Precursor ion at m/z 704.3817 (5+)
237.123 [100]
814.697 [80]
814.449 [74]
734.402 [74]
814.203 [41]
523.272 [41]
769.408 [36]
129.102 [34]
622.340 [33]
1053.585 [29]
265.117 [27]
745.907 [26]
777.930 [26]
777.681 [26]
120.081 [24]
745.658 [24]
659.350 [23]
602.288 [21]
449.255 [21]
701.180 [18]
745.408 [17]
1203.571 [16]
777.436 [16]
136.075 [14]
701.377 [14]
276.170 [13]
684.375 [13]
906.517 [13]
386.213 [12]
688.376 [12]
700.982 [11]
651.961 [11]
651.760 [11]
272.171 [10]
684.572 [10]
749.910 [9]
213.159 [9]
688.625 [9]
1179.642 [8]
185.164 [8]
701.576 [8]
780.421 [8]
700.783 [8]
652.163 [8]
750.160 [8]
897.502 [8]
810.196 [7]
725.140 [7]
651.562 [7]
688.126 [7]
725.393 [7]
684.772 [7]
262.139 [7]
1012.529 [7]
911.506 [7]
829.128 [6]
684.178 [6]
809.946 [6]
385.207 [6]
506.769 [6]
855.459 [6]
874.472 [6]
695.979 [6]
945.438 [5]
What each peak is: [(272.171, "y2"), (386.213, "y3"), (523.272, "y4"), (262.139, "y4^2+"), (622.340, "y5"), (769.408, "y6"), (385.207, "y6^2+"), (897.502, "y7"), (449.255, "y7^2+"), (1012.529, "y8"), (506.769, "y8^2+"), (734.402, "y18^3+"), (651.562, "y26^5+"), (265.117, "b2"), (659.350, "b10^2+"), (874.472, "b21^3+"), (237.123, "a2"), (700.783, "parent-H2O^5+"), (700.982, "parent-NH3^5+"), (185.164, "internal IV-CO"), (213.159, "internal IV"), (276.170, "internal FK"), (120.081, "immonium F"), (136.075, "immonium Y"), (651.760, "y26^5+ isotope"), (651.961, "y26^5+ 2nd isotope"), (652.163, "y26^5+ 3rd isotope"), (701.180, "parent-NH3^5+ isotope"), (701.377, "parent-NH3^5+ 2nd isotope"), (701.576, "parent-NH3^5+ 3rd isotope")]
Interpretation: TYFKFFIVRDPFERLISAFKDKFVHNPR - high
Mods: none
Chemical formula: C170H249N43O39
Matched intensity: 49%
From protein: Carbohydrate sulfotransferase 10 (CHST10, O43529)
Protein's organism: Homo sapiens

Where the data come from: This sample is of Homo sapiens origin. The sample was digested using trypsin. Note that fragmentation was by HCD.